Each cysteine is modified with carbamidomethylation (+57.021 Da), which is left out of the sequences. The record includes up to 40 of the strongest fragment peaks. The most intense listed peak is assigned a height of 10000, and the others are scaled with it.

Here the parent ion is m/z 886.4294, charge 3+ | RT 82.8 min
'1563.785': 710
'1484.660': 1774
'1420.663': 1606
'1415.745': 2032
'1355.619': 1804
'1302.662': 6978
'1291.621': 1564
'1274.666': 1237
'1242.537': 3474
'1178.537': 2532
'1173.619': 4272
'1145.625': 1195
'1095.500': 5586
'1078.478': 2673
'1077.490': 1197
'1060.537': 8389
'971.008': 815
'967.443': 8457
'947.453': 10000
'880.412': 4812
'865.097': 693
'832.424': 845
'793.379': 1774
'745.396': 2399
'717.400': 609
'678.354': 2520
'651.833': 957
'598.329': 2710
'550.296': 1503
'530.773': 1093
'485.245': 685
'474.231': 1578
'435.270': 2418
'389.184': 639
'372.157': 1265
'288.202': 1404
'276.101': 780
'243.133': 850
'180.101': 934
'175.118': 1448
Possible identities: {"NRDVLFSDLIELM[Oxidation]QSSDQDFLR": "confident, 99%"}
Mods: oxidation on M13 | Formula: C114H181N31O40S | Precursor error: -5.2 ppm | Intensity explained: 96% | Bonds covered: 18 of 21 | Protein match: Unconventional myosin-If (Myo1f, P70248) | Taxon: Mus musculus | Neutral mass: 2656.266 Da
Assigned peaks: 175.12: y1, 288.20: y2, 435.27: y3, 550.30: y4, 678.35: y5, 793.38: y6, 880.41: y7, 967.44: y8, 1095.50: y9, 1242.54: y10, 1355.62: y11, 1484.66: y12, 485.25: b4, 598.33: b5, 745.40: b6, 832.42: b7, 947.45: b8, 474.23: b8++, 1060.54: b9, 530.77: b9++, 1173.62: b10, 1302.66: b11, 651.83: b11++, 1415.75: b12, 1077.49: y9-H2O, 1078.48: y9-NH3, 1178.54: y10-CH4SO, 1291.62: y11-CH4SO, 1420.66: y12-CH4SO, 717.40: a6, 1145.63: a10, 1274.67: a11, 865.10: precursor-CH4SO+++, 243.13: int(IE), 276.10: int(M[Oxidation]Q), 389.18: int(LM[Oxidation]Q)

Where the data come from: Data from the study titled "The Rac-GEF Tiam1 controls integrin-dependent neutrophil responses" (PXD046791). This one is from Mus musculus. Conditions of this sample: material: neutrophils; treatment: fMLP; bait GST-Rac1-G15A; extract: GST-Rac1-G15A pull-down, high-pH reversed-phase fractions. The proteins were cleaved with trypsin. How were the spectra acquired? On Orbitrap Fusion Lumos, using HCD.